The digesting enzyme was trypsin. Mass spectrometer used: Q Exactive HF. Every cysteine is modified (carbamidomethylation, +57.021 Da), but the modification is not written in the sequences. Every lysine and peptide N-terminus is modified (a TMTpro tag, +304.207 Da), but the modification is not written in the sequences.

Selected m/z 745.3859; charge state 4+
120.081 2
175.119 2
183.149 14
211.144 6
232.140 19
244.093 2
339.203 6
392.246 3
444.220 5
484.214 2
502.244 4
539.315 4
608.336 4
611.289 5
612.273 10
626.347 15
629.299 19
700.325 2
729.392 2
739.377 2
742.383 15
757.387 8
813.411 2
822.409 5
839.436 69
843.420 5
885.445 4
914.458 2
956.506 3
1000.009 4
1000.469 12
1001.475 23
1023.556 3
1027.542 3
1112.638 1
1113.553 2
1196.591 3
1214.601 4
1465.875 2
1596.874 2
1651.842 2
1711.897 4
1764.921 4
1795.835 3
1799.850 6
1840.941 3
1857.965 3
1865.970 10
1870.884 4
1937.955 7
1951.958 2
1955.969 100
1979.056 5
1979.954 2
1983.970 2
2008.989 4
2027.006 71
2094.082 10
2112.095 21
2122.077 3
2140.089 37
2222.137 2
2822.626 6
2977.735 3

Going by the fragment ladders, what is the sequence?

Precursor m/z = 745.3859, charge = 4+, neutral mass = 2977.514 Da.

Reading the y ions from the C-terminus, with water plus a proton (19.018) as the start:
y1 175.119: +156.101 = R
y2 232.140: +57.021 = G
y4 444.220: +212.080 = a gap that may be D + P (this step gives no order)
y6 629.299: +185.079 = a gap that may be A + N, or G + Q (this step gives no order)
y7 742.383: +113.084 = L/I
y8 839.436: +97.053 = P
y10 1023.556: +184.120 = a gap that may be A + L/I (this step gives no order)
y(n) 1651.842: +628.286 = unidentified residues
y(n) 1764.921: +113.079 = L/I
y(n) 1865.970: +101.049 = T
y(n) 1979.056: +113.086 = L/I
y(n) 2094.082: +115.026 = D
y(n) 2222.137: +128.055 = Q
From the last y ion to the intact peptide (MH+): 756.38 = unidentified residues

Reading the b ions from the N-terminus, with a proton (1.007) as the start:
b1 392.246: +391.239 = S with the terminal +304.21
b2 539.315: +147.069 = F
b3 626.347: +87.032 = S
b4 757.387: +131.040 = M
b5 885.445: +128.058 = Q
b6 1000.469: +115.024 = D
b7 1113.553: +113.084 = L/I
b8 1214.601: +101.048 = T
b(n) 1596.874: +382.273 = unidentified residues
b(n) 1711.897: +115.023 = D
b(n) 1840.941: +129.044 = E
b(n) 1955.969: +115.028 = D
b(n) 2027.006: +71.037 = A
b(n) 2140.089: +113.083 = L/I

Between the cleavages of b 1596.874 and y 1651.842, by the precursor mass: 269.19 = a gap that may be L/I + R (this step gives no order)

So far the sequence reads SFSMQDLTL<gap 269.19>DEDALPL<gap 185.079><gap 212.080>GR, with masses in place of the unread parts. Each L may be isoleucine.

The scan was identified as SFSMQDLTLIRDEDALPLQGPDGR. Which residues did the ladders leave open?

269.19 Da is IR, whose residues add up to 269.185.
185.079 Da is QG, whose residues add up to 185.080.
212.080 Da is PD, whose residues add up to 212.080.
Whole peptide: calculated 2977.514 Da, measured 2977.514.

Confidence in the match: confident
Assignments:
- imm. F, 120.081
- y1, 175.119
- int(LP-CO), 183.149
- int(LP), 211.144
- y2, 232.140
- int(QD), 244.093
- int(PLQ), 339.203
- b1, 392.246
- y4, 444.220
- y5-NH3, 484.214
- b2, 539.315
- b3-H2O, 608.336
- y6-H2O, 611.289
- y6-NH3, 612.273
- b3, 626.347
- y6, 629.299
- a4, 729.392
- b4-H2O, 739.377
- y7, 742.383
- b4, 757.387
- y8-NH3, 822.409
- y8, 839.436
- b5, 885.445
- b6, 1000.469
- y10, 1023.556
- b7, 1113.553
- b8-H2O, 1196.591
- b8, 1214.601
- b11, 1596.874
- y15, 1651.842
- b12, 1711.897
- y16, 1764.921
- b13, 1840.941
- y17, 1865.970
- b14-H2O, 1937.955
- b14, 1955.969
- y18, 1979.056
- b15-H2O, 2008.989
- b15, 2027.006
- y19, 2094.082
- a16, 2112.095
- b16-H2O, 2122.077
- b16, 2140.089
- y20, 2222.137